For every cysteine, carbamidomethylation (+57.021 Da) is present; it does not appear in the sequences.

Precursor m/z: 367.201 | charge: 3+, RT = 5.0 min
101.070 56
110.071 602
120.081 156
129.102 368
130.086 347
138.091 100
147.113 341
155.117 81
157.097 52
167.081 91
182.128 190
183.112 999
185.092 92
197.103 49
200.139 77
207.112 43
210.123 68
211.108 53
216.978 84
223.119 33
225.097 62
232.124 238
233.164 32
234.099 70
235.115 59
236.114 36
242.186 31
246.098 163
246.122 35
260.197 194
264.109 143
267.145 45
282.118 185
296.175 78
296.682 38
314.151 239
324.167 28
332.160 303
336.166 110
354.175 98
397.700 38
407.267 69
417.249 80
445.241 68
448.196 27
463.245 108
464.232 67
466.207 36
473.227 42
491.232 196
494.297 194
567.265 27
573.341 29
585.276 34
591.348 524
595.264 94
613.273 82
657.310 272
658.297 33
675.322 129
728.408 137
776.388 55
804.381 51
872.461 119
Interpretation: QVGSHPSFLK
Probability: 99%
Lower-ranked matches: none
Modifications: none
Calculated monoisotopic mass: 1098.5822 Da
Matched intensity: 61%
Bond coverage: 7 of 9
Measured neutral mass: 1098.581 Da
Residues whose order the peaks leave open: Q1-V2, G3-S4
Fragment assignments: a1 101.070; imm. H 110.071; imm. F 120.081; y1-H2O 129.102; y1-NH3 130.086; y1 147.113; int. VG 157.097; int. PS-H2O 167.081; int. PS 185.092; int. SH-CO 197.103; a2 200.139; b2-H2O 210.123; b2-NH3 211.108; int. SH 225.097; y2-H2O 242.186; b5-H2O++ 246.122; y2 260.197; int. GSH-H2O 264.109; b3-H2O 267.145; int. GSH 282.118; y5++ 296.175; int. PSF-H2O 314.151; int. PSF 332.160; b4-H2O 354.175; y3 407.267; int. PSFL 445.241; b5-H2O 491.232; y4 494.297; y5-H2O 573.341; y5 591.348; b7-H2O 675.322; y6 728.408; y8 872.461

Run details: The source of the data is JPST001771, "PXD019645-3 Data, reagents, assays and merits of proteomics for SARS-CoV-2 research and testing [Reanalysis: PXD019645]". Sample details: material: cells. Proteolysis was carried out with trypsin. Instrument for these spectra: Orbitrap Fusion Lumos.